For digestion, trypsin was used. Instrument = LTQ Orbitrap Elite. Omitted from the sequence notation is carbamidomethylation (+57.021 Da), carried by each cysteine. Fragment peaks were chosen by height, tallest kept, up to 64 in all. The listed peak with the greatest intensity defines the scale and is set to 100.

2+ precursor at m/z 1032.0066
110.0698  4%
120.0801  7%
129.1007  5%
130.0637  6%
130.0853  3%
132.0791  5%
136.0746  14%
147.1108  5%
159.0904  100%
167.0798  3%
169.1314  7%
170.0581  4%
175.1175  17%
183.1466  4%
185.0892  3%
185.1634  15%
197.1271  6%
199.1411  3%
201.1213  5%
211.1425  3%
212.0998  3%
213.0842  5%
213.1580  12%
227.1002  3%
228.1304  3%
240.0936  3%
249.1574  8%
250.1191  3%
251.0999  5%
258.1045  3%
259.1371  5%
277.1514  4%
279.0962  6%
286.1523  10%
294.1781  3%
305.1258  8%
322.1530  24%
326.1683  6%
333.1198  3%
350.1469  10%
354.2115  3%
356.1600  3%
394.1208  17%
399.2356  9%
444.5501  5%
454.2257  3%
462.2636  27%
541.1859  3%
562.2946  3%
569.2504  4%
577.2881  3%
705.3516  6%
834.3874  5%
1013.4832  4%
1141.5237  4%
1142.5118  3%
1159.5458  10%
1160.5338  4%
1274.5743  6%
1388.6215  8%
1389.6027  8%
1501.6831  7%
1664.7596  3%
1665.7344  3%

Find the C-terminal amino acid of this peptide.
Residue: arginine (R).

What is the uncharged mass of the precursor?
2061.999 Da [(m/z − 1.00728) × 2].

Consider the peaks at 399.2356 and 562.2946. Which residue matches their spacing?
The gap amounts to 163.0590; the matching residue is tyrosine (Y) at residue mass 163.0633.

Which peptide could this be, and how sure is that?
LVWYLNDEPVEQDSVTR, almost certain

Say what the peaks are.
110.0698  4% unknown
120.0801  7% unknown
129.1007  5% unknown
130.0637  6% unknown
130.0853  3% unknown
132.0791  5% unknown
136.0746  14% imm. Y
147.1108  5% unknown
159.0904  100% imm. W
167.0798  3% unknown
169.1314  7% internal PV-CO
170.0581  4% unknown
175.1175  17% y1
183.1466  4% unknown
185.0892  3% unknown
185.1634  15% a2
197.1271  6% internal PV
199.1411  3% unknown
201.1213  5% internal VT
211.1425  3% unknown
212.0998  3% unknown
213.0842  5% unknown
213.1580  12% b2
227.1002  3% internal EP
228.1304  3% internal LN
240.0936  3% internal EQ-H2O
249.1574  8% internal YL-CO
250.1191  3% unknown
251.0999  5% unknown
258.1045  3% internal EQ
259.1371  5% y2-NH3
277.1514  4% internal YL
279.0962  6% unknown
286.1523  10% internal VW
294.1781  3% unknown
305.1258  8% unknown
322.1530  24% internal WY-CO
326.1683  6% internal EPV
333.1198  3% unknown
350.1469  10% internal WY
354.2115  3% unknown
356.1600  3% unknown
394.1208  17% unknown
399.2356  9% b3
444.5501  5% unknown
454.2257  3% internal PVEQ
462.2636  27% y4
541.1859  3% unknown
562.2946  3% b4
569.2504  4% internal PVEQD
577.2881  3% y5
705.3516  6% y6
834.3874  5% y7
1013.4832  4% y9-NH3
1141.5237  4% unknown
1142.5118  3% y10-NH3
1159.5458  10% y10
1160.5338  4% unknown
1274.5743  6% y11
1388.6215  8% y12
1389.6027  8% unknown
1501.6831  7% unknown
1664.7596  3% y14
1665.7344  3% unknown

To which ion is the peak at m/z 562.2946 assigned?
m/z 562.2946 represents b4, namely the first 4 residues (LVWY), charge 1+.

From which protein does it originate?
Titin (CLF_107077, G7YG49, Clonorchis sinensis), residues 604 to 620.

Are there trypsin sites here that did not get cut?
No missed cleavages.